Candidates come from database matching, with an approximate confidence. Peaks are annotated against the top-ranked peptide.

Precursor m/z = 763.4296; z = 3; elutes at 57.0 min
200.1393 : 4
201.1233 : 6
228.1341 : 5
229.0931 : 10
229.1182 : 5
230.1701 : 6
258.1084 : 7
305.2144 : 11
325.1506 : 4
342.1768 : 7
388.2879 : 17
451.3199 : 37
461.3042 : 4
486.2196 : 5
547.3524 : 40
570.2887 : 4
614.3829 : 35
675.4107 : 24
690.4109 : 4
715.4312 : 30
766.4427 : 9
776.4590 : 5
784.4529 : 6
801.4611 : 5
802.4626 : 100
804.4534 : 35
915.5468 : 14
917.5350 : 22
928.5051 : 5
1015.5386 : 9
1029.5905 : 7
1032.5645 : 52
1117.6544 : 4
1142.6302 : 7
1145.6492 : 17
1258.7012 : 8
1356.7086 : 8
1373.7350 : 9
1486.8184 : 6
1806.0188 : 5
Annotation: 451.3199: y1 +K[TMTpro], 614.3829: y2 +Y, 715.4312: y3 +T, 802.4626: y4 +S, 915.5468: y5 +I, 1029.5905: y6 +N, 547.3524: b2 +NK[TMTpro], 675.4107: b3 +Q, 804.4534: b4 +E, 917.5350: b5 +L, 1032.5645: b6 +D, 1145.6492: b7 +I, 1373.7350: b9 +NN, 1486.8184: b10 +I, 784.4529: y4-H2O, 1015.5386: b6-NH3, 1356.7086: b9-NH3, 776.4590: a4, 1117.6544: a7, 200.1393: int IN-CO, 201.1233: int IS, 228.1341: int IN, 229.0931: int NN, 229.1182: int LD, 258.1084: int QE, 342.1768: int INN, 486.2196: int QELD, 690.4109: int K[TMTpro]QE, 305.2144: intact tag
Match: NK[TMTpro]QELDINNISTYK[TMTpro] (high, 99%)
PTMs: a TMTpro tag on K2 and a TMTpro tag on K14
Chemical formula: C88[13C]14H168N22[15N]4O32
Theoretical neutral mass: 2287.2669 Da
Error: +0.0 ppm
Explained intensity: 88%
Bonds covered: 12 of 13
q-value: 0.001
Source protein: Calbindin (Calb1, P07171)
Precursor neutral mass: 2287.267 Da
Order not fixed by the main ion series: N1-K2

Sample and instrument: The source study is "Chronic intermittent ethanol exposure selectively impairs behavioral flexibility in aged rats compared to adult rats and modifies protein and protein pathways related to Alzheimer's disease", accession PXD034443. The sample under study is from Rattus norvegicus. Sample details: material: hippocampus; time: young adult (8 weeks old at start); tmt mix: ethanol gavage and water gavage rats; fraction: 24. Enzyme used for proteolysis: trypsin. Spectra were acquired on Q Exactive HF.